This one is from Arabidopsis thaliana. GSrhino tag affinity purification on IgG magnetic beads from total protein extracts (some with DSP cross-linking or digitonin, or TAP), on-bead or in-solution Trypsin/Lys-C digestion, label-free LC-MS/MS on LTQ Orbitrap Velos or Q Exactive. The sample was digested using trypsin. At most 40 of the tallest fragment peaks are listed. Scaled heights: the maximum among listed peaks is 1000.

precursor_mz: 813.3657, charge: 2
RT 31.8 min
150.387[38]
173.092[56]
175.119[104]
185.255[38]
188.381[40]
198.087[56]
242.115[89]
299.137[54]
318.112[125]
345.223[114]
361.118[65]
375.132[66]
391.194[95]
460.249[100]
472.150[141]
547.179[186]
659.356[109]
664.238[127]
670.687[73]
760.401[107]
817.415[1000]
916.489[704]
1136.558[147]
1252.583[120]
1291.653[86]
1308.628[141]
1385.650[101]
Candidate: (ac)-SGMGDGYVGTAQDAVR, probability 99%
Modifications: acetylation on the N-terminus
Precursor error: +1.1 ppm
Explained intensity: 78%
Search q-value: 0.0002
Organism: Arabidopsis thaliana
Measured neutral mass: 1624.717 Da
Stretches of unproven order: S1-M3, A11-Q12, A14-V15
Annotated peaks:
| m/z | ion |
|---|---|
| 817.415 | y8 |
| 916.489 | y9 |
| 547.179 | b6 |
| 1136.558 | y11 |
| 472.150 | b5-18 |
| 1308.628 | y13 |
| 318.112 | b3 |
| 345.223 | y3 |
| 659.356 | y6 |
| 760.401 | y7 |
| 175.119 | y1 |
| 460.249 | y4 |
| 375.132 | b4 |
| 361.118 | internal-GMGD |
| 173.092 | internal-TA |